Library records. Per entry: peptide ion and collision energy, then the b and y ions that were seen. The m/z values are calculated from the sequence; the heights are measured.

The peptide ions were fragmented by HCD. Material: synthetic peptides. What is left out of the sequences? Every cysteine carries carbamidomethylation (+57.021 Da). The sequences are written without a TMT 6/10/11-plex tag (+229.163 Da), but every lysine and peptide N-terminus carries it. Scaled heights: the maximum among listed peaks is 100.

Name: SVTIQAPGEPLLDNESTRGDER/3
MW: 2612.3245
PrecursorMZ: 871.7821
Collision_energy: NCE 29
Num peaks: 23
175.1190 21 y1
304.1616 100 y2
317.2022 14 b1
410.6990 7 y7++
416.2707 9 b2
517.3184 16 b3
532.2418 38 y9++
630.4024 19 b4
646.2973 3 y11++
751.3657 27 y13++
758.4610 31 b5
829.4981 38 b6
892.9241 17 y16++
928.4427 8 y17++
992.4720 5 y18++
1063.4763 4 y9
1069.5682 5 b18++
1099.5378 11 y20++
1112.6149 21 b9
1149.0720 4 y21++
1155.5924 82 b20++
1220.1136 12 b21++
1550.8628 7 b13

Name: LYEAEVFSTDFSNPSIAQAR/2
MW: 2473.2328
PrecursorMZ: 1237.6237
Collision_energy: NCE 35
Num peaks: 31
175.1190 20 y1
246.1561 6 y2
343.2543 70 b1
374.2146 6 y3
445.2518 16 y4
506.3176 35 b2
558.3358 5 y5
635.3602 66 b3
645.3679 4 y6
706.3973 34 b4
742.4206 38 y7
835.4399 100 b5
856.4636 10 y8
934.5083 61 b6
943.4955 14 y9
1081.5768 28 b7
1090.5640 73 y10
1168.6088 10 b8
1205.5909 16 y11
1269.6565 3 b9
1306.6385 12 y12
1384.6833 22 b10
1393.6707 31 y13
1531.7518 5 b11
1540.7390 36 y14
1618.7838 4 b12
1639.8075 20 y15
1732.8268 8 b13
1768.8501 11 y16
1839.8872 14 y17
1968.9298 6 y18

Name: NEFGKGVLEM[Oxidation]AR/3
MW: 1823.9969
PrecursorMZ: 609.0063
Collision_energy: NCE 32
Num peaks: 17
175.1190 35 y1
246.1561 6 y2
344.2131 13 b1
393.1915 13 y3
473.2557 23 b2
517.8054 16 b5++
546.3161 19 b6++
595.8503 55 b7++
620.3242 6 b3
635.3181 6 y5
652.3923 48 b8++
676.8815 23 y10++
716.9136 100 b9++
741.4028 10 y11++
790.4313 26 b10++
791.4080 10 y7
825.9499 26 b11++

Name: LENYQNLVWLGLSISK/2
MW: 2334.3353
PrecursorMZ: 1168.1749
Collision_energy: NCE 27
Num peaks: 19
343.2543 18 b1
376.2757 36 y1
463.3078 45 y2
472.2969 23 b2
576.3918 19 y3
586.3398 18 b3
663.4238 47 y4
749.4031 24 b4
776.5079 11 y5
833.5294 85 y6
877.4617 24 b5
946.6135 59 y7
991.5046 17 b6
1104.5887 42 b7
1132.6927 97 y8
1203.6571 100 b8
1231.7612 26 y9
1389.7365 30 b9
1502.8204 25 b10

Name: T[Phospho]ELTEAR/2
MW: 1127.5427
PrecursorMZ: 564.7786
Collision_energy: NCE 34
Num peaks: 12
175.1190 31 y1
246.1561 100 y2
375.1987 5 y3
411.1842 14 b1
476.2463 10 y4
540.2268 7 b2
589.3304 13 y5
653.3109 7 b3
718.3730 15 y6
754.3586 1 b4
883.4011 10 b5
954.4382 3 b6

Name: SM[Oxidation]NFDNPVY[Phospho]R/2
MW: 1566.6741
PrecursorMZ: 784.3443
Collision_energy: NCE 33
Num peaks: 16
175.1190 35 y1
317.2022 14 b1
418.1486 6 y2
464.2376 5 b2
578.2806 5 b3
614.2698 26 y4
725.3490 3 b4
728.3127 100 y5
840.3759 40 b5
843.3397 6 y6
954.4188 18 b6
990.4081 5 y7
1104.4510 6 y8
1150.5400 4 b8
1251.4865 2 y9
1393.5697 5 b9

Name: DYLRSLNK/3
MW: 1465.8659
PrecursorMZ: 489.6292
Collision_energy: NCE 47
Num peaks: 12
345.1971 100 b1
376.2757 34 y1
389.2265 11 b4++
432.7425 2 b5++
489.2845 3 b6++
490.3187 41 y2
508.2605 81 b2
546.3060 3 b7++
561.8453 7 y7++
603.4027 8 y3
621.3445 23 b3
690.4348 14 y4

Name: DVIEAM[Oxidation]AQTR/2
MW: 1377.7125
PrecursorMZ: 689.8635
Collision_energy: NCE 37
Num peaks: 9
175.1190 62 y1
276.1666 8 y2
345.1971 100 b1
404.2252 8 y3
444.2656 62 b2
475.2623 23 y4
557.3496 46 b3
686.3922 69 b4
757.4293 46 b5

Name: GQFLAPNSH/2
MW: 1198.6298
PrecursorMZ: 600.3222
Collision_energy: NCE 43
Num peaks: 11
156.0768 74 y1
243.1088 23 y2
287.1917 13 b1
357.1517 4 y3
415.2502 64 b2
454.2045 8 y4
525.2416 2 y5
562.3187 100 b3
675.4027 64 b4
746.4398 27 b5
957.5355 1 b7

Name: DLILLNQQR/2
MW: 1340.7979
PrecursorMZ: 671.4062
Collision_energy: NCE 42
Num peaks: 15
175.1190 57 y1
303.1775 11 y2
345.1971 100 b1
431.2361 6 y3
458.2812 75 b2
545.2791 10 y4
571.3653 85 b3
658.3631 12 y5
684.4493 65 b4
771.4471 17 y6
797.5334 17 b5
884.5312 11 y7
911.5764 8 b6
997.6153 26 y8
1039.6349 2 b7

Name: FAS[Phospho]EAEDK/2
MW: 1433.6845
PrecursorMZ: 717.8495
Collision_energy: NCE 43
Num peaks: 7
376.2757 100 y1
377.2386 63 b1
448.2757 27 b2
491.3027 19 y2
620.3453 11 y3
691.3824 13 y4
820.4250 4 y5